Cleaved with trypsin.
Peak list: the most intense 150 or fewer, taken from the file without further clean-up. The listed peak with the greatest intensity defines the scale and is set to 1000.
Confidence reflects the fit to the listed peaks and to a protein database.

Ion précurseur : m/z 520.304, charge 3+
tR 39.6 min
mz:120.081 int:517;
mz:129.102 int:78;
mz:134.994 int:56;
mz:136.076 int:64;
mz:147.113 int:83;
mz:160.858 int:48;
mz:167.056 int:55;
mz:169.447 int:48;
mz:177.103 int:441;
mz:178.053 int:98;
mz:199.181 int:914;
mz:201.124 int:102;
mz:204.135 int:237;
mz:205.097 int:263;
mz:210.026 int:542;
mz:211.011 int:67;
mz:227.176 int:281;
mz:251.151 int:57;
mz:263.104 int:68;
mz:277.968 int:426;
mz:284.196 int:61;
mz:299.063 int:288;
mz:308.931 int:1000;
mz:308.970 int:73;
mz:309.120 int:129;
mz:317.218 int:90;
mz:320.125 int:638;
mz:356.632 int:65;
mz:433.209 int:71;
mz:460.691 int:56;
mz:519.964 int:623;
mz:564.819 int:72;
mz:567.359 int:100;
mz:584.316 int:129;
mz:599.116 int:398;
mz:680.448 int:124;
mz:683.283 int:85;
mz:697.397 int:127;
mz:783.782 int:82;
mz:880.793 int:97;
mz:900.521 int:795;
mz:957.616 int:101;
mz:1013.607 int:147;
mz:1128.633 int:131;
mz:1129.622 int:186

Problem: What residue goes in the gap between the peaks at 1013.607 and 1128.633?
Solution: The distance between the peaks is 115.026, which fits the residue mass of aspartate (D), 115.027.

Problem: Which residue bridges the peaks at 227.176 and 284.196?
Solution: Difference 57.020, in line with glycine (G) (residue mass 57.021).

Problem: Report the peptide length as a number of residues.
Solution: Length: 14 residues.

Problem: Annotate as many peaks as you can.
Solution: y1 +K = 147.113; y2 +G = 204.135; y3 +L = 317.218; y5 +HL = 567.359; y6 +L = 680.448; y8 +GY = 900.521; y9 +L = 1013.607; y10 +D = 1128.633; y10++ = 564.819; b2 +LL = 227.176; b3 +G = 284.196; b10 = 1129.622; y1-H2O = 129.102; a2 = 199.181; internal GF-CO = 177.103; internal GF = 205.097; internal LH = 251.151; internal FD = 263.104; internal GFD = 320.125; internal LGFD = 433.209; Imm-F = 120.081; Imm-Y = 136.076

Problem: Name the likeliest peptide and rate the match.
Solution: {"LLGFDLGYLHLLGK": "99%"}